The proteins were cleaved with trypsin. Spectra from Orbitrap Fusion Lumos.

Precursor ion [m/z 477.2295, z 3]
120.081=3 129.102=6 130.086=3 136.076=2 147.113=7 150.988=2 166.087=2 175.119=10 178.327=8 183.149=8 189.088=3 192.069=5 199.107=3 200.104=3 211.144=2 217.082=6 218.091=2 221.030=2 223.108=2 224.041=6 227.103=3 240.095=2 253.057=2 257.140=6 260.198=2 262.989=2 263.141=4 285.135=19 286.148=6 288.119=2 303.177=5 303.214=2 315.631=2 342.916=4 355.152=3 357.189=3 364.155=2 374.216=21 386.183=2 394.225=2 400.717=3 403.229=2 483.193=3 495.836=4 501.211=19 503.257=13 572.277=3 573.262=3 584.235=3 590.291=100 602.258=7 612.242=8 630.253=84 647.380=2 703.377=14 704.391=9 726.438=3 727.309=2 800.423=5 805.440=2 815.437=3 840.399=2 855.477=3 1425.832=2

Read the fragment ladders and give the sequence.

In neutral form, the 3+ precursor at m/z 477.2295 has a mass of 1428.667 Da.

y ions, from the C-terminus, starting at water plus a proton (19.018):
y1 175.119: +156.101 = R
y2 303.177: +128.058 = Q
y3 374.216: +71.039 = A
y4 503.257: +129.041 = E
y5 590.291: +87.034 = S
y6 703.377: +113.086 = L/I
y7 800.423: +97.046 = P
Whole peptide (MH+) minus the last y ion: 629.25 = unidentified residues

For the b series, read from the N-terminus and start from a proton (1.007):
b2 285.135: +284.128 = a mass that would fit F + H
b3 386.183: +101.048 = T
b4 501.211: +115.028 = D
b5 630.253: +129.042 = E
b6 727.309: +97.056 = P
b7 840.399: +113.090 = L/I

Partial sequence: [284.128 Da]TDEPLSEAQR. I and L are not distinguished.

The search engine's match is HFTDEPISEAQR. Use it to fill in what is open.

- HF: calculated 284.127, observed 284.128
Calculated mass 1428.663 Da; observed 1428.667 Da.

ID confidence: firm, 99%
Annotation:
175.119 y1
303.177 y2
374.216 y3
503.257 y4
590.291 y5
703.377 y6
800.423 y7
400.717 y7(2+)
285.135 b2
386.183 b3
501.211 b4
630.253 b5
315.631 b5(2+)
727.309 b6
364.155 b6(2+)
840.399 b7
286.148 y2-NH3
357.189 y3-NH3
572.277 y5-H2O
573.262 y5-NH3
483.193 b4-H2O
612.242 b5-H2O
355.152 b6-H2O(2+)
257.140 a2
602.258 a5
183.149 int PI-CO
189.088 int TD-CO
199.107 int EP-CO
200.104 int AQ
211.144 int PI
217.082 int TD
227.103 int EP
288.119 int SEA
120.081 imm. F